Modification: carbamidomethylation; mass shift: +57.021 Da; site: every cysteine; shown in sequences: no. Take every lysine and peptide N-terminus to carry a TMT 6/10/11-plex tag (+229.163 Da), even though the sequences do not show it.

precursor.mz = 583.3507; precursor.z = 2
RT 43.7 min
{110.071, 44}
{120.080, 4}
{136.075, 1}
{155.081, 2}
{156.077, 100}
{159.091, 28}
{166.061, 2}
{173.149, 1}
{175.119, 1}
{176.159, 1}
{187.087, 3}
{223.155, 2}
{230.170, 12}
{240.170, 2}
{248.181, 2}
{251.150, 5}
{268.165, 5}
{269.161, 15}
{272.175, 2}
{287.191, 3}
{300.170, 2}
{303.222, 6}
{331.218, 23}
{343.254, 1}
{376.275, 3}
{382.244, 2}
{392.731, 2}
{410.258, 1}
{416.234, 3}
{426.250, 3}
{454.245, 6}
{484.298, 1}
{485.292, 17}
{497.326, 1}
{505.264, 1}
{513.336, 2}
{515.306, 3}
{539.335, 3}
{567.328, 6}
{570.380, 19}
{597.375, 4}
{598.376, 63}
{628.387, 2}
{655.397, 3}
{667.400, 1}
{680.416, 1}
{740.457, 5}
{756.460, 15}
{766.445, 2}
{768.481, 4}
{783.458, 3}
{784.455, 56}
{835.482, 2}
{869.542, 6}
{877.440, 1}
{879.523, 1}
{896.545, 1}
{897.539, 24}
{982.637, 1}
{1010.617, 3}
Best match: TPGIWLLH
Probability: 99%
Modified residues: only the fixed ones | Chemical formula: C54[13C]4H89N12[15N]O12 | Calculated monoisotopic mass: 1164.6858 Da | Error: +0.9 ppm | Matched intensity: 87% | Neutral mass: 1164.687 Da
Fragment ions: 110.071 immonium H, 155.081 PG internal, 156.077 y1, 159.091 immonium W, 230.170 whole tag, 251.150 y2-H2O, 268.165 PGI internal, 269.161 y2, 272.175 IW-CO internal, 300.170 IW internal, 303.222 a1, 331.218 b1, 382.244 y3, 410.258 b2-H2O, 454.245 PGIW internal, 485.292 b3, 567.328 PGIWL internal, 570.380 a4, 598.376 b4, 680.416 PGIWLL internal, 756.460 a5, 766.445 b5-H2O, 784.455 b5, 835.482 y7, 869.542 a6, 879.523 b6-H2O, 897.539 b6, 1010.617 b7

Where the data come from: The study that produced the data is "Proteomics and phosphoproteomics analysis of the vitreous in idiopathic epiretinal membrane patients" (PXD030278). This one is from Homo sapiens. The study characterizes the vitreous proteome and phosphoproteome of patients with idiopathic epiretinal membrane, compared with patients with idiopathic macular hole as controls, to find fibrosis-related biomarkers and therapeutic targets. Samples were TMT-labelled and pooled, with parallel reaction monitoring used for verification. Sample conditions: material: vitreous humor. The digestion used trypsin. The fragmentation method was HCD, and the measurements were made on Orbitrap Exploris 480.